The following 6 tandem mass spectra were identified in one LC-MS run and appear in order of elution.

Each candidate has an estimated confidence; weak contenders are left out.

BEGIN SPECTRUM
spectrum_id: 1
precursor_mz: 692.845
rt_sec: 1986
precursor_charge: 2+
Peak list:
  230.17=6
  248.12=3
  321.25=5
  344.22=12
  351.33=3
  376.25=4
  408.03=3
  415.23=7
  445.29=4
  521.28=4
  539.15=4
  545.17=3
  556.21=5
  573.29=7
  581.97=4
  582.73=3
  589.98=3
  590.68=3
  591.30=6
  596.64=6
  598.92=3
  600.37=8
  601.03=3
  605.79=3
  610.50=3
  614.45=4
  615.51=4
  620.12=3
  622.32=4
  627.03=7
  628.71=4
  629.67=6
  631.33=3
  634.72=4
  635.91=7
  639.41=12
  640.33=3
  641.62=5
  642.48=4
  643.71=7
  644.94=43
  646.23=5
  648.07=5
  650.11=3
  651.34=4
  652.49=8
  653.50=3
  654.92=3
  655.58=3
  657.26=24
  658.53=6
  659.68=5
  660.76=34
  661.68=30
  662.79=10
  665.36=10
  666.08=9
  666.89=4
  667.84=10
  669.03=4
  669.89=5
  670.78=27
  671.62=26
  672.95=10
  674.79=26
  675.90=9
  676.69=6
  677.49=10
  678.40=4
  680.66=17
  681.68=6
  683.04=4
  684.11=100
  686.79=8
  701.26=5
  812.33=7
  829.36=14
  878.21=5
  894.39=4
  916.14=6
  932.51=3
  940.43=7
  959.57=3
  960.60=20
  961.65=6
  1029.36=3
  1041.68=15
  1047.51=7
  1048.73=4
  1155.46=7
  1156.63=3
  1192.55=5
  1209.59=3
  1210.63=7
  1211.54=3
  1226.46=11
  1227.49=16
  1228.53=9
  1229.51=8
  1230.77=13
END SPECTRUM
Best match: [TMT6plex]-NTQQQMSYR - 99%
Elemental formula: C54[13C]4H94N17[15N]O19S
Calculated mass: 1383.6768 Da
Matched intensity: 24%
Backbone bonds with an ion: 8 of 8
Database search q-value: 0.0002
Protein: BRISC complex subunit Abraxas 2 (ABRAXAS2, Q15018)
Measured neutral mass: 1383.675 Da
Order not fixed by the main ion series: none
Ion assignments:
344.22 → b1
445.29 → b2
573.29 → b3
684.11 → precursor-H2O^2
701.26 → b4
829.36 → b5
940.43 → y7
960.60 → b6
961.65 → b6 M+1
1041.68 → y8
1047.51 → b7
1192.55 → b8-H2O
1210.63 → b8
1211.54 → b8 M+1

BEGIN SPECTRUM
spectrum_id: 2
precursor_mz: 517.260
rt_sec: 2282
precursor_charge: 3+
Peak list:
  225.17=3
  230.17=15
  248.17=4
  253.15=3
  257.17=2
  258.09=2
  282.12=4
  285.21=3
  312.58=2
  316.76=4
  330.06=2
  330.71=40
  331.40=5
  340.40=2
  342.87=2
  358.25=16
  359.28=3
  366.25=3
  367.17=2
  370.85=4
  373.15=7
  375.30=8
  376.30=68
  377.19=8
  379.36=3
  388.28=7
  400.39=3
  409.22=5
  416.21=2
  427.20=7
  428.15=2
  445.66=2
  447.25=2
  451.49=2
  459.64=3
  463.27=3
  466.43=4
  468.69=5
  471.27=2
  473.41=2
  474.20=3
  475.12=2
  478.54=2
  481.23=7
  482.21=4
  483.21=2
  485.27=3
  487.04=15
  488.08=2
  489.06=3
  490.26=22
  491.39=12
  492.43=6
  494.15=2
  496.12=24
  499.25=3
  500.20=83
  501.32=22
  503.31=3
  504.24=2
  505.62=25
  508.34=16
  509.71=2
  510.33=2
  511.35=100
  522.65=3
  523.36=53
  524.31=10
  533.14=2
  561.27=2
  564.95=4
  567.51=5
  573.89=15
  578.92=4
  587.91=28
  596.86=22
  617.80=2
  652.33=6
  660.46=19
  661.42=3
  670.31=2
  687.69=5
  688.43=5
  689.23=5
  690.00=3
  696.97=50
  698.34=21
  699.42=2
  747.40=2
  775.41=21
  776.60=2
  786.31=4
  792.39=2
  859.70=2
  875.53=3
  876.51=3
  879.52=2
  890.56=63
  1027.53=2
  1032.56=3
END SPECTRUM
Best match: [TMT6plex]-QC[Carbamidomethyl]PC[Carbamidomethyl]DHFK[TMT6plex] - 99%
Elemental formula: C61[13C]8H106N16[15N]2O18S2
Calculated mass: 1548.7583 Da
Matched intensity: 58%
Backbone bonds with an ion: 5 of 7
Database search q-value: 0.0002
Protein: C-X-C motif chemokine 17 (CXCL17, Q6UXB2)
Measured neutral mass: 1548.758 Da
Order not fixed by the main ion series: P3-D5
Ion assignments:
330.71 → y3^2
358.25 → b1
376.30 → y1
377.19 → y1 M+1
445.66 → b5^2
490.26 → a2
500.20 → b2-H2O
501.32 → b2-H2O M+1
511.35 → precursor-H2O^3
523.36 → y2
524.31 → y2 M+1
587.91 → b7^2 or y7-H2O^2
596.86 → y7^2
660.46 → y3
661.42 → y3 M+1
775.41 → y4 or b4
890.56 → b5
1027.53 → b6
1032.56 → y6

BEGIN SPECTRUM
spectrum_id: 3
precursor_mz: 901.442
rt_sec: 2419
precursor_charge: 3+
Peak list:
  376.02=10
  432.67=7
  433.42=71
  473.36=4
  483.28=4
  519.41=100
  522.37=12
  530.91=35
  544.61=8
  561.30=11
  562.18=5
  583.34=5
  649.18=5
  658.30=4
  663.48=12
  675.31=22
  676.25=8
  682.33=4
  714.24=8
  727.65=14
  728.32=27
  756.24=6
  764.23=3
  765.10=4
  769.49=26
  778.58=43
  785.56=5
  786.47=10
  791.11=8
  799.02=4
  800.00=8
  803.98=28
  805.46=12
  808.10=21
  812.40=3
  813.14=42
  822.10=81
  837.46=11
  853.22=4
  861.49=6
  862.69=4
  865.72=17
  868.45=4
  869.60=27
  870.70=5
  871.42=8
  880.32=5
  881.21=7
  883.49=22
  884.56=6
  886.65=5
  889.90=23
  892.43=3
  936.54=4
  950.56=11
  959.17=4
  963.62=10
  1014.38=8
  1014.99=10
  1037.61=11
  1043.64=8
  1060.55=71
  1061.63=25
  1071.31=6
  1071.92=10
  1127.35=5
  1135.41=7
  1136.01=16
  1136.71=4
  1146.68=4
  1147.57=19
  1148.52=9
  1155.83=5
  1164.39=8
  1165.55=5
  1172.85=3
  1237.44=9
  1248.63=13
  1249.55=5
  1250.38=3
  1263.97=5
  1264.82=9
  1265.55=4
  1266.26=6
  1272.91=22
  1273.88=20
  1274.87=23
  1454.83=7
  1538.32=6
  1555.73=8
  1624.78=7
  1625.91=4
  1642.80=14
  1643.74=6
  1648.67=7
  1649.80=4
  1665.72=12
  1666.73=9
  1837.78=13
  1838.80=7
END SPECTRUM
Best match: [TMT6plex]-YK[TMT6plex]DGDQC[Carbamidomethyl]ETSPC[Carbamidomethyl]QNQGK[TMT6plex] - 99%
Elemental formula: C103[13C]12H183N28[15N]3O39S2
Calculated mass: 2701.3045 Da
Matched intensity: 63%
Backbone bonds with an ion: 14 of 16
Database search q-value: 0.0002
Protein: Coagulation factor X (F10, P00742)
Measured neutral mass: 2701.304 Da
Order not fixed by the main ion series: Y1-K2, G4-D5
Ion assignments:
376.02 → b2^2
433.42 → y2 or b3^2
519.41 → b5^2
530.91 → y7^2
561.30 → y3
562.18 → y3 M+1
583.34 → b6^2
663.48 → b7^2
675.31 → y4
676.25 → y4 M+1
728.32 → b8^2
769.49 → y11^2 or b9-H2O^2
778.58 → b9^2
786.47 → y5-NH3
813.14 → b10-H2O^2
822.10 → b10^2
837.46 → a3
861.49 → b11-H2O^2
950.56 → b12^2
963.62 → y6
1014.38 → b13^2
1037.61 → b5
1060.55 → y7
1061.63 → y7 M+1
1071.92 → b14^2
1136.01 → b15^2
1146.68 → y16-H2O^2
1147.57 → y8
1148.52 → y8 M+1
1164.39 → b16^2
1248.63 → y9
1249.55 → y9 M+1
1454.83 → b8
1555.73 → b9
1624.78 → b10-H2O
1625.91 → b10-H2O M+1
1642.80 → b10
1643.74 → b10 M+1
1665.72 → y12
1666.73 → y12 M+1
1837.78 → y14
1838.80 → y14 M+1

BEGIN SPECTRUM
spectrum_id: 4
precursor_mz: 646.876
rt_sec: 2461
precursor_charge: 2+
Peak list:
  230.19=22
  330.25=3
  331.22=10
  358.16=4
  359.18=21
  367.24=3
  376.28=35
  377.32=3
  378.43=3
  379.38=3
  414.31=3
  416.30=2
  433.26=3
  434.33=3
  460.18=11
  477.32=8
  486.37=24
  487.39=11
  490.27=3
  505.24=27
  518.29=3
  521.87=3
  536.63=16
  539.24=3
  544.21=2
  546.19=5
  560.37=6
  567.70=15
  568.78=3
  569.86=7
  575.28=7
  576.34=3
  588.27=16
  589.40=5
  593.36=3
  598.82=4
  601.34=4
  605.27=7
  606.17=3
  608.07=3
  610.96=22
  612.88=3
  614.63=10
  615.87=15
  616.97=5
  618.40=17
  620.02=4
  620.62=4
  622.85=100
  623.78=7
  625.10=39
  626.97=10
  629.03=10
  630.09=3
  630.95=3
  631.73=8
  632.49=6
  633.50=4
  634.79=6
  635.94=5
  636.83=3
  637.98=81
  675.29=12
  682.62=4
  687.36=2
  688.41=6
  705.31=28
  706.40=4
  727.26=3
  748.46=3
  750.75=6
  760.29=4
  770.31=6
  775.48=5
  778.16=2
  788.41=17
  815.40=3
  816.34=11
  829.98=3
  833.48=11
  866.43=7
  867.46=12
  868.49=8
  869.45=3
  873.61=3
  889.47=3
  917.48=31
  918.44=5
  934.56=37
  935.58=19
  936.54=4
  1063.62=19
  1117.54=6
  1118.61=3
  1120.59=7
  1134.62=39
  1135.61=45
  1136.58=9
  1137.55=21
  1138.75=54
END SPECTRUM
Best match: [TMT6plex]-ETQSIEK[TMT6plex] - 99%
Elemental formula: C50[13C]8H99N11[15N]2O19
Calculated mass: 1291.7389 Da
Matched intensity: 37%
Backbone bonds with an ion: 6 of 6
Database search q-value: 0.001
Protein: Proteoglycan 4 (PRG4, Q92954)
Measured neutral mass: 1291.737 Da
Order not fixed by the main ion series: none
Ion assignments:
331.22 → a1
359.18 → b1
376.28 → y1
377.32 → y1 M+1
460.18 → b2
505.24 → y2
560.37 → a3
588.27 → b3
589.40 → b3 M+1
601.34 → y3-NH3
618.40 → y3
637.98 → precursor-H2O^2
675.29 → b4
687.36 → y4-H2O
688.41 → y4-NH3
705.31 → y4
706.40 → y4 M+1
770.31 → b5-H2O
788.41 → b5
815.40 → y5-H2O
833.48 → y5
889.47 → a6
917.48 → b6
918.44 → b6 M+1
934.56 → y6
935.58 → y6 M+1

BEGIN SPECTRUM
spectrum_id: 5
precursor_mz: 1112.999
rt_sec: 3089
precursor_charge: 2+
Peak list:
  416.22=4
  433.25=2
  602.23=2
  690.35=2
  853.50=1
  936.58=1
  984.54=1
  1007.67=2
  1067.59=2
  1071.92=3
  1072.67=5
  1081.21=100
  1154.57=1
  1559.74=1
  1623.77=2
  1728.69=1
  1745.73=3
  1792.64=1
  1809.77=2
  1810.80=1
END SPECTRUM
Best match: [TMT6plex]-ADGESC[Carbamidomethyl]SASM[Oxidation]MYQEGK[TMT6plex] - 85%; or [TMT6plex]-ADGESC[Carbamidomethyl]SASMM[Oxidation]YQEGK[TMT6plex] - 5%
Same sequence; the site is what is uncertain.
Elemental formula: C84[13C]8H147N21[15N]2O34S3
Calculated mass: 2223.9852 Da
Matched intensity: 10%
Backbone bonds with an ion: 5 of 15
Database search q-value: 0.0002
Protein: Antithrombin-III (SERPINC1, P01008)
Measured neutral mass: 2223.983 Da
Order not fixed by the main ion series: A1-D2, G3-M10, Q13-E14, G15-K16
Ion assignments (best match):
416.22 → b2
433.25 → y2
690.35 → y4
853.50 → y5
984.54 → y6
1809.77 → y14
1810.80 → y14 M+1

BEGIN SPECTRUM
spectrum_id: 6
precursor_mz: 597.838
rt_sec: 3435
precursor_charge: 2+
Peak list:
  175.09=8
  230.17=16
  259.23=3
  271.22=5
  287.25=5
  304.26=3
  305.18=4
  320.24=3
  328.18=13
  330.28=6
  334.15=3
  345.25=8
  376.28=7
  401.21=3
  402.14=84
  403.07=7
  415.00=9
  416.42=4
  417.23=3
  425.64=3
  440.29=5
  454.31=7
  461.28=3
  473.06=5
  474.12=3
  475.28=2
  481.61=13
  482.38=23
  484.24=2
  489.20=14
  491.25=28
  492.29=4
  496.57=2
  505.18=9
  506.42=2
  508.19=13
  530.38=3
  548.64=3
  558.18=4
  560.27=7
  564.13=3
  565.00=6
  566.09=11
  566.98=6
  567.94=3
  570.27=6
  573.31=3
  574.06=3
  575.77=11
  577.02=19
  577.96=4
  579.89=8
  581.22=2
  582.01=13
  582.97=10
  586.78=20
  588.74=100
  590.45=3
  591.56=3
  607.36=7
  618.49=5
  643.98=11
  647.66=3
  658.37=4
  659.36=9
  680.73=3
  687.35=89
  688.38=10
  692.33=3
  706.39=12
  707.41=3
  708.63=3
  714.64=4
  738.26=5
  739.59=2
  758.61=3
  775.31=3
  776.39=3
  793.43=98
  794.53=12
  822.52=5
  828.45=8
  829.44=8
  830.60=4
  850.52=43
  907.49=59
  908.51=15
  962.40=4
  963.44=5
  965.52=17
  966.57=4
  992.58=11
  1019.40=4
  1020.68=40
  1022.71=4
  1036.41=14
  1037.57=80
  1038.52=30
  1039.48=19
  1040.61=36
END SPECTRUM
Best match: [TMT6plex]-GDSVVYGLR - 99%
Elemental formula: C50[13C]4H88N13[15N]O16
Calculated mass: 1193.6607 Da
Matched intensity: 54%
Backbone bonds with an ion: 8 of 8
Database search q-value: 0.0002
Protein: Osteopontin (SPP1, P10451)
Measured neutral mass: 1193.661 Da
Order not fixed by the main ion series: none
Ion assignments:
175.09 → y1
259.23 → a1
271.22 → y2-NH3
287.25 → b1
328.18 → y3-NH3
345.25 → y3
402.14 → b2
403.07 → b2 M+1
461.28 → a3
489.20 → b3
491.25 → y4-NH3
492.29 → y4-NH3 M+1
508.19 → y4
570.27 → b4-H2O
588.74 → precursor-H2O^2
607.36 → y5
659.36 → a5
687.35 → b5
688.38 → b5 M+1
706.39 → y6
707.41 → y6 M+1
776.39 → y7-NH3
793.43 → y7
794.53 → y7 M+1
850.52 → b6
907.49 → b7
992.58 → a8
1020.68 → b8

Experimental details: The sample derives from Homo sapiens. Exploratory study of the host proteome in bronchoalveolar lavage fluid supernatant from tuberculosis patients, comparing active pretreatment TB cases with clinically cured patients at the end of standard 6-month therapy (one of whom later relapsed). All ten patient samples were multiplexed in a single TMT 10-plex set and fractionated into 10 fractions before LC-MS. Peptides were produced with trypsin as the protease. Fragmentation by CID; spectra measured on Orbitrap Fusion Lumos. The fragment scans are low resolution (about ±0.5 m/z).